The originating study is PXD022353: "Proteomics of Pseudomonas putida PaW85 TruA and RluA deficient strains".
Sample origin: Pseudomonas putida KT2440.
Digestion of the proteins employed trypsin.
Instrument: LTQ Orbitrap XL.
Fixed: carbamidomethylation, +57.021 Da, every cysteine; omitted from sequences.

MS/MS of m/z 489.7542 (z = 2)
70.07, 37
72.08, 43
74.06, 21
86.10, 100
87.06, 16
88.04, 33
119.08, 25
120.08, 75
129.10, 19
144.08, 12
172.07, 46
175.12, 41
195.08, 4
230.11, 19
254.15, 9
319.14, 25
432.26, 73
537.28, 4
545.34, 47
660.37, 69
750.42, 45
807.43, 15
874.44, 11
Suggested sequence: NGFDLGVTR [confident, 99%]
PTMs: none | Chemical formula: C42H67N13O14 | Calculated monoisotopic mass: 977.4930 Da | Share of listed intensity explained: 78% | Bond coverage: 5 of 8 | Protein match: Imidazole glycerol phosphate synthase subunit HisF (hisF, Q88R41) | Location: 186-194 | Organism: Pseudomonas putida | Residues whose order the peaks leave open: N1-G2, G6-T8
Fragment assignments: {"72.08": "imm. V", "74.06": "imm. T", "86.10": "imm. L/I", "87.06": "a1", "88.04": "imm. D", "120.08": "imm. F", "144.08": "a2", "172.07": "b2", "175.12": "y1", "319.14": "b3", "432.26": "y4", "545.34": "y5", "660.37": "y6", "807.43": "y7"}